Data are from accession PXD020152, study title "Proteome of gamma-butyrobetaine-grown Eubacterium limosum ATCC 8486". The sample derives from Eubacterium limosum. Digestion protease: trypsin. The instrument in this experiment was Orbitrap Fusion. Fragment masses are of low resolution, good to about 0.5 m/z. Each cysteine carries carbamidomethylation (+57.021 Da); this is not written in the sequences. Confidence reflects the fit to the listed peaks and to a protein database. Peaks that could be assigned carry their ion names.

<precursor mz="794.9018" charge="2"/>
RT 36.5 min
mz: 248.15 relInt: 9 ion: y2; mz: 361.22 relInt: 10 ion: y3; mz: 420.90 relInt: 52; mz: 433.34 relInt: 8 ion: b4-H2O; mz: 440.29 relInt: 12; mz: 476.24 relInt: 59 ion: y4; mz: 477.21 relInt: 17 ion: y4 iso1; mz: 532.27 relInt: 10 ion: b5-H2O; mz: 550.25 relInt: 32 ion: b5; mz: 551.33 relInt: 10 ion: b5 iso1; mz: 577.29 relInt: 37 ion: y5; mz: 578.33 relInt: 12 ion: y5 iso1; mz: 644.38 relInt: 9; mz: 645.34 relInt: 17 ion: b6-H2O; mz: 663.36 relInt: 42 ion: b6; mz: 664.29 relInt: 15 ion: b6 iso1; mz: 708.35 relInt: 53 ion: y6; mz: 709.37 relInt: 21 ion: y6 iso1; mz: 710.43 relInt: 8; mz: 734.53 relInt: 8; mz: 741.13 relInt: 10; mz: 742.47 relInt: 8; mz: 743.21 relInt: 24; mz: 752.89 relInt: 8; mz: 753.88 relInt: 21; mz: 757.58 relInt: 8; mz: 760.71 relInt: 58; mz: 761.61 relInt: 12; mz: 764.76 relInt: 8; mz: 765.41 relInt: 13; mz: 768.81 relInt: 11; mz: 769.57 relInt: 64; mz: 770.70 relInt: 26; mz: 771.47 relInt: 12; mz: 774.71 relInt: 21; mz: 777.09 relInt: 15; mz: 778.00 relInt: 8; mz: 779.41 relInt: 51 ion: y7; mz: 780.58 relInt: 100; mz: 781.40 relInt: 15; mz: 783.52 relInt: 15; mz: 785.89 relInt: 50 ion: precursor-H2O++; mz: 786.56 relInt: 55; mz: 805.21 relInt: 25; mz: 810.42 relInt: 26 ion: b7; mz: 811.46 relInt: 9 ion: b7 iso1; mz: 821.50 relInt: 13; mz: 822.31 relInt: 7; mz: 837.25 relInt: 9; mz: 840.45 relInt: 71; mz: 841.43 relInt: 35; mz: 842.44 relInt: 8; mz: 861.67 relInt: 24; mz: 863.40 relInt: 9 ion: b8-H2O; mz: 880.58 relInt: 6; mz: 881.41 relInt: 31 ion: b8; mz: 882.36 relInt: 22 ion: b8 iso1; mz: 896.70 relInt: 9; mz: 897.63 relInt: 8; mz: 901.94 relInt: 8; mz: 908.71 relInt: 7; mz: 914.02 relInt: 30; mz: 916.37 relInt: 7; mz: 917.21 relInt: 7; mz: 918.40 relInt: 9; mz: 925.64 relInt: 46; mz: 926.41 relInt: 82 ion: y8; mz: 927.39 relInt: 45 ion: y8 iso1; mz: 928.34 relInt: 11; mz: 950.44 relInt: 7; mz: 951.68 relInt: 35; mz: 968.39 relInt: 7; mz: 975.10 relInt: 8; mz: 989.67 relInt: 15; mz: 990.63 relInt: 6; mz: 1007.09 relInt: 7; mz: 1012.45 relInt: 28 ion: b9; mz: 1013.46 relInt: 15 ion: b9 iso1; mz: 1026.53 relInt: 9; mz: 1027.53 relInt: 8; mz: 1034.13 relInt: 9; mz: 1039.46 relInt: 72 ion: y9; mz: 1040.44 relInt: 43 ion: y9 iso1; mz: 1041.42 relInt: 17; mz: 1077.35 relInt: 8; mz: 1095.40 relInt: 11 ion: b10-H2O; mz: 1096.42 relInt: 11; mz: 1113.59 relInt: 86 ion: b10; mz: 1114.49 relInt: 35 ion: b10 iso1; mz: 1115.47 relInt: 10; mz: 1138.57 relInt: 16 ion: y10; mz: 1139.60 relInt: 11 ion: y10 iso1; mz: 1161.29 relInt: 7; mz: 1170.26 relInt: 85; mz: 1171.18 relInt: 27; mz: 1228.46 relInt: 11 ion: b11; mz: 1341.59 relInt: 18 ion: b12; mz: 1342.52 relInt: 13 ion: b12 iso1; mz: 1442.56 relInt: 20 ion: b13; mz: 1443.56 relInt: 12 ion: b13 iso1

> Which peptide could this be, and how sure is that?
ADTYVIFAMTDITK, 99%

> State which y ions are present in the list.
y2, y3, y4, y5, y6, y7, y8, y9 and y10.